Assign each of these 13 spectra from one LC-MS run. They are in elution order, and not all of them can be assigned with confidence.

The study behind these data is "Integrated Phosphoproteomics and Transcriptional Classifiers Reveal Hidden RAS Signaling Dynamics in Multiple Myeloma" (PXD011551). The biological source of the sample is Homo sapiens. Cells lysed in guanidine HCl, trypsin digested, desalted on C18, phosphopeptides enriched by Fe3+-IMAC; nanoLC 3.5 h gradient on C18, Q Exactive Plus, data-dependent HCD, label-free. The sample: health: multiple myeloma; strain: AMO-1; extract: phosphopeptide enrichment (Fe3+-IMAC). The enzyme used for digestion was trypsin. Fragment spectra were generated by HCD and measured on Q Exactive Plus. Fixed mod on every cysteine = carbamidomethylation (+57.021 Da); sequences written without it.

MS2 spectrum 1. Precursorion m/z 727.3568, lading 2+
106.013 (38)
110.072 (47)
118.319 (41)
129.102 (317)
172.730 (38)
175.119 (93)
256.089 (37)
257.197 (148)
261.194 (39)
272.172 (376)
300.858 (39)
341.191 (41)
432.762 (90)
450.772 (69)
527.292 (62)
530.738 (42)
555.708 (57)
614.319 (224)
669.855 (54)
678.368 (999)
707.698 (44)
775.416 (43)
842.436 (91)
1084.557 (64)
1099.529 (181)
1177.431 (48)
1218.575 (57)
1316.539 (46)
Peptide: KKEQSEVSVS[Phospho]PR (high)
Cleavages seen: 3 of 11 | Source protein: Arginine/serine-rich coiled-coil protein 2 (RSRC2, Q7L4I2) | Residues: 23-34 | Organism: Homo sapiens
Peak identities:
175.119,y1
257.197,b2
272.172,y2
341.191,y3-H3PO4
527.292,y5-H3PO4
614.319,y11-H3PO4²⁺
678.368,prec-H3PO4²⁺
842.436,y8-H3PO4
1084.557,b10-H3PO4
1099.529,y10-H3PO4

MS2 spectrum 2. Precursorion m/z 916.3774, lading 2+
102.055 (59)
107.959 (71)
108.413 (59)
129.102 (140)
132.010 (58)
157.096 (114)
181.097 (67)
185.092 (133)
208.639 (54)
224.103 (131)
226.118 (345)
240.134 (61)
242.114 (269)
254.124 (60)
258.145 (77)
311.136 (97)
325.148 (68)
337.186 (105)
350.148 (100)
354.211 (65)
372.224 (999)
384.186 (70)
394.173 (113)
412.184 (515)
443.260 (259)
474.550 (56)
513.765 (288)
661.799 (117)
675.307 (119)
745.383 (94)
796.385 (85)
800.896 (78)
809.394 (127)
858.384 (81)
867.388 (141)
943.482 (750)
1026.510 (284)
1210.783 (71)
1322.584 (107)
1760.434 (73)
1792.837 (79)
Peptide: SPGS[Phospho]TPTT[Phospho]PTSSQAPQK (low) / SPGST[Phospho]PTT[Phospho]PTSSQAPQK (low)
Source protein: Nuclear pore complex protein Nup214 (NUP214, P35658) | Residues: 430-446 | Organism: Homo sapiens
Peak identities for the first candidate:
129.102,y1-H2O
157.096,a2
185.092,b2
224.103,b3-H2O
226.118,int PQ
242.114,b3
258.145,y2-NH3
311.136,b4-H3PO4
354.211,y3-H2O
372.224,y3
384.186,int SQAP
412.184,b5-H3PO4
443.260,y4
513.765,y10-H3PO4²⁺
661.799,y12²⁺
745.383,y7
867.388,prec-H3PO4²⁺
943.482,y9
1026.510,y10-H3PO4

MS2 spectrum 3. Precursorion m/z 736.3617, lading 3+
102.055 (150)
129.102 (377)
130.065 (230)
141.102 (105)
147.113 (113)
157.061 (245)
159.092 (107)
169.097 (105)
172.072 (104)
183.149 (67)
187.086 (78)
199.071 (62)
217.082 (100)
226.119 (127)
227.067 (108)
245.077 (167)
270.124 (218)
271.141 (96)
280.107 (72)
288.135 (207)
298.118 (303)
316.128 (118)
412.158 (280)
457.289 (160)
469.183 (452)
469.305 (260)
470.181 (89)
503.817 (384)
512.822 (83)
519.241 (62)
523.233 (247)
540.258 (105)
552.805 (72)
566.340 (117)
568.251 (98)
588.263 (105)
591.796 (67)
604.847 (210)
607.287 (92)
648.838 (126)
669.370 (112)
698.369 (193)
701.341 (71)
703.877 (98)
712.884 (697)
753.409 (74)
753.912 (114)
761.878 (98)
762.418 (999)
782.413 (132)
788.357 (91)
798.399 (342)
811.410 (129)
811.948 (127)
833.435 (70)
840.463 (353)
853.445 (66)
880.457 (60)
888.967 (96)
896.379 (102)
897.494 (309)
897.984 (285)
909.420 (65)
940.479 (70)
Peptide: EWNGVVSESDS[Phospho]PVKRPGRK (high)
Cleavages seen: 7 of 18 | Source protein: DNA ligase 1 (LIG1, P18858) | Residues: 41-59 | Organism: Homo sapiens
Peak identities:
102.055,a1
129.102,y1-H2O
147.113,y1
159.092,imm. W
172.072,int NG
199.071,int SE-H2O
217.082,int SE
271.141,int NGV
288.135,a2
298.118,b2-H2O
316.128,b2
412.158,b3-H2O
457.289,y4
469.183,b4-H2O
469.305,y8²⁺
503.817,y9-H3PO4²⁺
552.805,y9²⁺
568.251,b5-H2O
604.847,y11-H3PO4²⁺
669.370,y12-H3PO4²⁺
712.884,y13-H3PO4²⁺
761.878,y13²⁺
762.418,y14-H3PO4²⁺
811.410,y14²⁺
811.948,y15-H3PO4²⁺
840.463,y16-H3PO4²⁺
880.457,y16-H2O²⁺
897.494,y17-H3PO4²⁺

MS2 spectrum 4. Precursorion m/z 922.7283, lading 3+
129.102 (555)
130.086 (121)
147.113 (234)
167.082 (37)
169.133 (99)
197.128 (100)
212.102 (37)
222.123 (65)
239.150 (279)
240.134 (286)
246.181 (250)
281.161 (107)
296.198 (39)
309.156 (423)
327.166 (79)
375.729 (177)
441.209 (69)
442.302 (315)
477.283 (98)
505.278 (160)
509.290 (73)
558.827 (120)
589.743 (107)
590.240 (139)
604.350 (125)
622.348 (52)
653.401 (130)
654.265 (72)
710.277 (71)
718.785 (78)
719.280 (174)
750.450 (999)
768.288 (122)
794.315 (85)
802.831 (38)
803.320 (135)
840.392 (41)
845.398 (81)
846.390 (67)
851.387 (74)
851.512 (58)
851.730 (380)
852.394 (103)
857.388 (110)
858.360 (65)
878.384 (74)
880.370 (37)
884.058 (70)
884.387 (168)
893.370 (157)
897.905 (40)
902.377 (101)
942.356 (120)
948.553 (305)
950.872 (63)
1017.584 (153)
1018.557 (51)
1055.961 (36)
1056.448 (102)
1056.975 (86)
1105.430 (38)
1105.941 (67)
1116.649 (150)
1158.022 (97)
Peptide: QKSNSQSDS[Phospho]HDEEVS[Phospho]PTPPNPVVK (low) / QKSNS[Phospho]QSDSHDEEVS[Phospho]PTPPNPVVK (very low) / QKSNSQS[Phospho]DSHDEEVS[Phospho]PTPPNPVVK (very low)
Source protein: cAMP-dependent protein kinase type I-beta regulatory subunit (PRKAR1B, P31321) | Residues: 69-92 | Organism: Homo sapiens
Peak identities for the first candidate:
129.102,y1-H2O
130.086,y1-NH3
147.113,y1
169.133,int PV-CO
197.128,int PV
212.102,int PN
239.150,b2-H2O
240.134,b2-NH3
246.181,y2
296.198,int PVV
309.156,int PPN
327.166,b3-NH3
375.729,y7²⁺
441.209,b4-NH3
442.302,y4
505.278,int PPNPV
509.290,y10-H3PO4²⁺
558.827,y11-H3PO4²⁺
604.350,int PPNPVV
653.401,y6
750.450,y7
858.360,b8-NH3
948.553,y9
1116.649,y11-H3PO4

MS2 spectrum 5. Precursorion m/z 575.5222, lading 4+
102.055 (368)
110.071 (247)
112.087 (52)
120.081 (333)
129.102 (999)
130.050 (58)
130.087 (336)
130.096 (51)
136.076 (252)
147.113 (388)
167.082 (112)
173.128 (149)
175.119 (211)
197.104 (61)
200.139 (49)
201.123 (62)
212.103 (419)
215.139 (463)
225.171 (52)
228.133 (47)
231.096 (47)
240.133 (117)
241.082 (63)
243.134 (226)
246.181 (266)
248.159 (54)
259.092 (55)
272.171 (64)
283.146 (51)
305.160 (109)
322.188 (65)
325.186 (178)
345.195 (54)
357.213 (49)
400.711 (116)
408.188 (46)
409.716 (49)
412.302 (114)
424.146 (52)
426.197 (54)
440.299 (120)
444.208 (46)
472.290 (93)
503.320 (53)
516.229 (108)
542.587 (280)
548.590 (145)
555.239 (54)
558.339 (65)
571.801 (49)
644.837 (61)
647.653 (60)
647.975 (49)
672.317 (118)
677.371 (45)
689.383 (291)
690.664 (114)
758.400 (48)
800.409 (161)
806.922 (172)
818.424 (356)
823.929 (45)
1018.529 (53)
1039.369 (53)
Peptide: IEENS[Phospho]LKEEESIEGEKEVK (fairly high)
Cleavages seen: 7 of 18 | Source protein: Chromodomain-helicase-DNA-binding protein 4 (CHD4, Q14839) | Residues: 1566-1584 | Organism: Homo sapiens
Peak identities:
102.055,imm. E
129.102,y1-H2O
130.087,y1-NH3
147.113,y1
215.139,a2
243.134,b2
246.181,y2
345.195,y6²⁺
357.213,y3-H2O
400.711,y7-H2O²⁺
409.716,y7²⁺
444.208,int EGEK
503.320,y4
516.229,int KEEE
555.239,b5-H3PO4
689.383,y6
800.409,y7-H2O
818.424,y7
823.929,y14²⁺

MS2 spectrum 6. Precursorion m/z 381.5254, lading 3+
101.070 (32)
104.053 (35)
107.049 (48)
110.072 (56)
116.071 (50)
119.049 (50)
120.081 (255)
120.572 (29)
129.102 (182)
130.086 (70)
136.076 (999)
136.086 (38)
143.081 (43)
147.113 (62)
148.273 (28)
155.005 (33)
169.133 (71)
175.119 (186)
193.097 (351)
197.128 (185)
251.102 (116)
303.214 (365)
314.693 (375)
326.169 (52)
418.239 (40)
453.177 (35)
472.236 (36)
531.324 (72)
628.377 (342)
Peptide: GYT[Phospho]IPLDKR (medium) / GY[Phospho]TIPLDKR (very low)
Source protein: SNW domain-containing protein 1 (SNW1, Q13573) | Residues: 259-267 | Organism: Homo sapiens
Peak identities for the first candidate:
136.076,imm. Y
175.119,y1
193.097,a2
303.214,y2
314.693,y5²⁺
326.169,int PLD
418.239,y3
531.324,y4
628.377,y5

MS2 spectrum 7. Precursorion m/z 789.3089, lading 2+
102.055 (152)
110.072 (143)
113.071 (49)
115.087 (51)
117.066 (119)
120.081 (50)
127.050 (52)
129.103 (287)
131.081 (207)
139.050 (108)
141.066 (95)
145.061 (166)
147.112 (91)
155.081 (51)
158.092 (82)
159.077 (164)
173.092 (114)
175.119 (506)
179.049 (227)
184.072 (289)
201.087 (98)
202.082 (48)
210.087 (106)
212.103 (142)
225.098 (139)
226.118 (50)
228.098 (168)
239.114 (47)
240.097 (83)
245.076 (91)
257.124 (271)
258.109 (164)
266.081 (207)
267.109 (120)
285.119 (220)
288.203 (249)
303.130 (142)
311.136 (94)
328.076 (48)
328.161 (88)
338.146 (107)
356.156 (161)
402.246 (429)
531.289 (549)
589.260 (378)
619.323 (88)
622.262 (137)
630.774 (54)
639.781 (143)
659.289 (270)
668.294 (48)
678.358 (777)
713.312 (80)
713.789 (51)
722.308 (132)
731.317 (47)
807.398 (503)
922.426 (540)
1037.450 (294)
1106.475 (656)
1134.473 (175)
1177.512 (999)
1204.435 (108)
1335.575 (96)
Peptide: GSGTAS[Phospho]DDEFENLR (high)
Cleavages seen: 11 of 13 | Source protein: E3 ubiquitin-protein ligase HUWE1 (HUWE1, Q7Z6Z7) | Residues: 1902-1915 | Organism: Homo sapiens
Peak identities:
102.055,imm. E
117.066,a2
120.081,imm. F
127.050,b2-H2O
131.081,int GT-CO
141.066,int GT-H2O
145.061,b2
155.081,int TA-H2O
158.092,y1-NH3
159.077,int GT
173.092,int TA
175.119,y1
184.072,b3-H2O
202.082,b3
245.076,int DE
285.119,b4-H2O
288.203,y2
303.130,b4
356.156,b5-H2O
402.246,y3
531.289,y4
589.260,y10-H3PO4²⁺
639.781,y11-H3PO4²⁺
668.294,y12-H3PO4²⁺
678.358,y5
807.398,y6
922.426,y7
1037.450,y8
1106.475,y9-H3PO4
1177.512,y10-H3PO4
1335.575,y12-H3PO4

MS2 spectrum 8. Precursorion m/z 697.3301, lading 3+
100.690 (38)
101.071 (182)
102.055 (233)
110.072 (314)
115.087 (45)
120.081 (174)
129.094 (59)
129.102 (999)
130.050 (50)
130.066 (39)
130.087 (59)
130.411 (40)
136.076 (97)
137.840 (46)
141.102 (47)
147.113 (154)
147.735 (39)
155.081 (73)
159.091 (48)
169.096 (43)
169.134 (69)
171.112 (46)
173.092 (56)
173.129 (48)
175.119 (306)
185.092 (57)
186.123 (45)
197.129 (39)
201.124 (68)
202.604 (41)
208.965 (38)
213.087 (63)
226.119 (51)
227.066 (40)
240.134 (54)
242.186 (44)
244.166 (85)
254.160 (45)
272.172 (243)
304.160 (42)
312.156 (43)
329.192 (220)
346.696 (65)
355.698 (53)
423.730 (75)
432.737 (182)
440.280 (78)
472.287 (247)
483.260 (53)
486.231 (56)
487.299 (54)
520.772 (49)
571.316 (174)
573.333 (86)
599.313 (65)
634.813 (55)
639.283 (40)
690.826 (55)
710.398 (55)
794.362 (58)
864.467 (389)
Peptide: KLS[Phospho]SWDQAETPGHTPSLR (low) / KLSS[Phospho]WDQAETPGHTPSLR (very low) / KLSSWDQAET[Phospho]PGHTPSLR (very low)
Source protein: Splicing factor 3B subunit 1 (SF3B1, O75533) | Residues: 214-231 | Organism: Homo sapiens
Peak identities for the first candidate:
101.071,imm. Q
102.055,imm. E
110.072,imm. H
159.091,imm. W
175.119,y1
242.186,b2
346.696,y6-H2O²⁺
355.698,y6²⁺
423.730,y8-H2O²⁺
432.737,y8²⁺
472.287,y4
483.260,y9²⁺
573.333,y5
710.398,y6
864.467,y8

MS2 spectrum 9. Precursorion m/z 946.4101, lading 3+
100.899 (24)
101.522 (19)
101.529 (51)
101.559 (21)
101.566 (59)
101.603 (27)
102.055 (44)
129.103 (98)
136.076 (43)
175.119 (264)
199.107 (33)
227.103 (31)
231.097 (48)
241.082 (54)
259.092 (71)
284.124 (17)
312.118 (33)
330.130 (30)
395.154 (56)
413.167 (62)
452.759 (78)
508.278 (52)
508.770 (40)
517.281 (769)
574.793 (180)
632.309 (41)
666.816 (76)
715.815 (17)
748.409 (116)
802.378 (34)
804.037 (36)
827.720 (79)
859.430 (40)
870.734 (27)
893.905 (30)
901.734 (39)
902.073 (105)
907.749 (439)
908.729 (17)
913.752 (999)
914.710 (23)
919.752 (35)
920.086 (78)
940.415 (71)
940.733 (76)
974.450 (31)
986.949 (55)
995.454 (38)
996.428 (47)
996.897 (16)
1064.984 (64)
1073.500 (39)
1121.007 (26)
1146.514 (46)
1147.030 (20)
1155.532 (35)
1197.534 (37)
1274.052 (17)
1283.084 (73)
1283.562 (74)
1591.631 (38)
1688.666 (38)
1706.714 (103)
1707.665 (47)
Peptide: EEATYGVWAERDS[Phospho]DDERPSFGGKR (high)
Cleavages seen: 8 of 23 | Source protein: Tuftelin-interacting protein 11 (TFIP11, Q9UBB9) | Residues: 47-70 | Organism: Homo sapiens
Peak identities:
102.055,a1
136.076,imm. Y
175.119,y1
231.097,a2
241.082,b2-H2O
259.092,b2
312.118,b3-H2O
330.130,b3
413.167,b4-H2O
452.759,y8²⁺
508.278,y9-H2O²⁺
508.770,y9-NH3²⁺
517.281,y9²⁺
574.793,y10²⁺
632.309,y11²⁺
666.816,y12-H3PO4²⁺
748.409,y7
802.378,y14-H3PO4²⁺
913.752,prec-H3PO4³⁺
940.415,prec-H2O³⁺
940.733,prec-NH3³⁺
995.454,y17-H3PO4²⁺
996.428,b17-H3PO4²⁺
1073.500,y19-H3PO4²⁺

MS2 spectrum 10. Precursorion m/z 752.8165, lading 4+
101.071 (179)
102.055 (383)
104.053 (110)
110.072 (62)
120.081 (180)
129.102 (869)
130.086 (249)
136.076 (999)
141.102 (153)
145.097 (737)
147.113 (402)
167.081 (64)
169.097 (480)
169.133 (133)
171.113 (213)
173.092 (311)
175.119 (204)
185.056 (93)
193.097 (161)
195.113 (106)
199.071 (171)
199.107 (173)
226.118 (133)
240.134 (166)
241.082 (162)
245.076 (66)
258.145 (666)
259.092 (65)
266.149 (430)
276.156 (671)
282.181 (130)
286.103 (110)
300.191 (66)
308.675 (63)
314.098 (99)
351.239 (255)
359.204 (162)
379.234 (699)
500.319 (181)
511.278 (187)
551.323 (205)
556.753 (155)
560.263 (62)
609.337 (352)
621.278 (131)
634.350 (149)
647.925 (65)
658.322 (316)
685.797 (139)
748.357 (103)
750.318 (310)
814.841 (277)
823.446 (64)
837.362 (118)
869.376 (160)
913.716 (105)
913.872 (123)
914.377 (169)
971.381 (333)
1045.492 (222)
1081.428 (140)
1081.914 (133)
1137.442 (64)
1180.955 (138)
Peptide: TAPPALPTGYDS[Phospho]EEEEESRPMSYDEK (high)
Cleavages seen: 12 of 25 | Source protein: Bromodomain-containing protein 2 (BRD2, P25440) | Residues: 622-647 | Organism: Homo sapiens
Peak identities:
102.055,imm. E
104.053,imm. M
129.102,y1-H2O
130.086,y1-NH3
136.076,imm. Y
141.102,int AP-CO
145.097,a2
147.113,y1
169.097,int AP
171.113,int PT-CO
173.092,b2
195.113,int PP
199.107,int PT
241.082,int EE-H2O
245.076,int DE
258.145,y2-H2O
259.092,int EE
266.149,int APP
276.156,y2
282.181,int PAL
379.234,int PPAL
551.323,b6
556.753,y9²⁺
621.278,y10²⁺
685.797,y11²⁺
750.318,y12²⁺
814.841,y13²⁺
869.376,y7
913.716,y23³⁺
913.872,y15-H3PO4²⁺
914.377,y15-H3PO4²⁺ 13C
971.381,y16-H3PO4²⁺
1081.428,y18-H3PO4²⁺
1180.955,y19²⁺

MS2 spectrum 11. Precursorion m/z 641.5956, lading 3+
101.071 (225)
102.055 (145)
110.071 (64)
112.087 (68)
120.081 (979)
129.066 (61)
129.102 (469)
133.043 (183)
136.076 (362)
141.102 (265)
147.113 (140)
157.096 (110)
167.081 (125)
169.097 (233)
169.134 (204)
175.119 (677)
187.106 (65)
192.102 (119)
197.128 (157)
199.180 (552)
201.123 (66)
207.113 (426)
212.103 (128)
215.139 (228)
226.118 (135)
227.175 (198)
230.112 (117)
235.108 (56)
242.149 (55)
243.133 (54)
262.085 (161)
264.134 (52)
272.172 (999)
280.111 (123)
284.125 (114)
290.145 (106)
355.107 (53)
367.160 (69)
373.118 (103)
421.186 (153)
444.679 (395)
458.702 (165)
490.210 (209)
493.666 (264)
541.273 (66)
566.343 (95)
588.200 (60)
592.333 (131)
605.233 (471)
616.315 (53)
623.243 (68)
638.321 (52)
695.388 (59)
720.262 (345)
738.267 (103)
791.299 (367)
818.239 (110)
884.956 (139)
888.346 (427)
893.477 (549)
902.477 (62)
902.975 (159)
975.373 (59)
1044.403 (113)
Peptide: LLQTCFSSPADDS[Phospho]MDR (high)
Cleavages seen: 7 of 15 | Source protein: Hsp70-binding protein 1 (HSPBP1, Q9NZL4) | Residues: 344-359 | Organism: Homo sapiens
Peak identities:
101.071,imm. Q
112.087,imm. R-NH3
120.081,imm. F
133.043,imm. C(cam)
141.102,int PA-CO
169.097,int PA
175.119,y1
199.180,a2
207.113,int FS-CO
212.103,int QT-H2O
227.175,b2
230.112,int QT
235.108,int FS
242.149,int LQ
262.085,int TC
284.125,int PAD
290.145,y2
421.186,y3
444.679,y8-H3PO4²⁺
490.210,y4-H3PO4
493.666,y8²⁺
605.233,y5-H3PO4
616.315,b5
720.262,y6-H3PO4
791.299,y7-H3PO4
818.239,y6
888.346,y8-H3PO4

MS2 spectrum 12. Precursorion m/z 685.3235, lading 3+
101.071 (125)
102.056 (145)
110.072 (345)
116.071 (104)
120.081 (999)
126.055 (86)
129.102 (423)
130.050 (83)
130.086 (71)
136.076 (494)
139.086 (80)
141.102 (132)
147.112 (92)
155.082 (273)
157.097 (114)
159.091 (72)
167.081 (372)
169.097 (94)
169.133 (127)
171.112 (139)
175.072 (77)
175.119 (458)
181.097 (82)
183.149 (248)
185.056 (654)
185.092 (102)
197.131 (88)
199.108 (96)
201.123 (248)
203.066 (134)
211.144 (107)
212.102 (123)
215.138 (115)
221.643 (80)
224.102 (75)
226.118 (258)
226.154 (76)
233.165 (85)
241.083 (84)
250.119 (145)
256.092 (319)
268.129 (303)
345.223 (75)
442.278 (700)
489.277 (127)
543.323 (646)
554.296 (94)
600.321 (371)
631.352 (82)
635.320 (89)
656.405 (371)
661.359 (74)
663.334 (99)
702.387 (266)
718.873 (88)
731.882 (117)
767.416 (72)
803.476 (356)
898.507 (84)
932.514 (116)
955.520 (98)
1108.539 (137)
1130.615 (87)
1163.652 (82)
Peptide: DSAPSTPTS[Phospho]PTEFLTPGLR (fairly high) / DSAPST[Phospho]PTSPTEFLTPGLR (very low)
Cleavages seen: 9 of 18 | Source protein: Sacsin (SACS, Q9NZJ4) | Residues: 4256-4274 | Organism: Homo sapiens
Peak identities for the first candidate:
102.056,imm. E
120.081,imm. F
141.102,int AP-CO
155.082,int PG
157.097,int PS-CO
167.081,int PS-H2O
169.097,int AP
171.112,int GL
175.072,a2
175.119,y1
181.097,int TP-H2O
185.056,b2-H2O
185.092,int PS
199.108,int TP
203.066,b2
215.138,int LT
221.643,y4²⁺
256.092,b3-H2O
345.223,y3
442.278,y4
543.323,y5
600.321,y11-H3PO4²⁺
656.405,y6
803.476,y7
932.514,y8
1130.615,y10

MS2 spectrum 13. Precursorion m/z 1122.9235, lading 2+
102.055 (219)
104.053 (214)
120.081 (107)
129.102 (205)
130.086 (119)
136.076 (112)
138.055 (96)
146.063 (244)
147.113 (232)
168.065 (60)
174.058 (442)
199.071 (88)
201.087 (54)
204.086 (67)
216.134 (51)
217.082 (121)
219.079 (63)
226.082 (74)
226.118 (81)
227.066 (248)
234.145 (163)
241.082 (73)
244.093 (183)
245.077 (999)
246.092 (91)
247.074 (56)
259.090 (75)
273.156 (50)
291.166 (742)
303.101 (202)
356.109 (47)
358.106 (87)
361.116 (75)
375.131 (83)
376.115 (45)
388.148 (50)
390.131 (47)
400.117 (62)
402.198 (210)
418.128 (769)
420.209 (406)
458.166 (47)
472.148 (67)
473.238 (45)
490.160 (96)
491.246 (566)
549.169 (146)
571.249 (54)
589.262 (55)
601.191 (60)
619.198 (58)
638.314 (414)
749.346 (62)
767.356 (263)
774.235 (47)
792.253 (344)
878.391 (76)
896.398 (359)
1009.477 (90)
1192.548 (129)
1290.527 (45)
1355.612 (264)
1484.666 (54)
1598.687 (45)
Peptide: [Acetyl]-MEDMNEYS[Phospho]NIEEFAEGSK (high)
Cleavages seen: 15 of 17 | Source protein: Heterogeneous nuclear ribonucleoprotein D-like (HNRNPDL, O14979) | Residues: 120-137 | Organism: Homo sapiens
Peak identities:
102.055,imm. E
104.053,imm. M
120.081,imm. F
129.102,y1-H2O
130.086,y1-NH3
136.076,imm. Y
146.063,a1
147.113,y1
174.058,b1
201.087,int AE
216.134,y2-H2O
217.082,int ED-CO
219.079,int DM-CO
226.082,int NE-H2O
227.066,int ED-H2O
234.145,y2
241.082,int EE-H2O
244.093,int NE
245.077,int ED
246.092,int MN
247.074,int DM
259.090,int EE
273.156,y3-H2O
291.166,y3
303.101,b2
358.106,int EDM-H2O
361.116,int DMN
375.131,int MNE
376.115,int EDM
390.131,a3
400.117,b3-H2O
402.198,y4-H2O
418.128,b3
420.209,y4
473.238,y5-H2O
490.160,int EDMN
491.246,y5
549.169,b4
638.314,y6
749.346,y7-H2O
767.356,y7
792.253,b6
878.391,y8-H2O
896.398,y8
1009.477,y9
1192.548,y11-H3PO4
1290.527,y11
1355.612,y12-H3PO4
1484.666,y13-H3PO4
1598.687,y14-H3PO4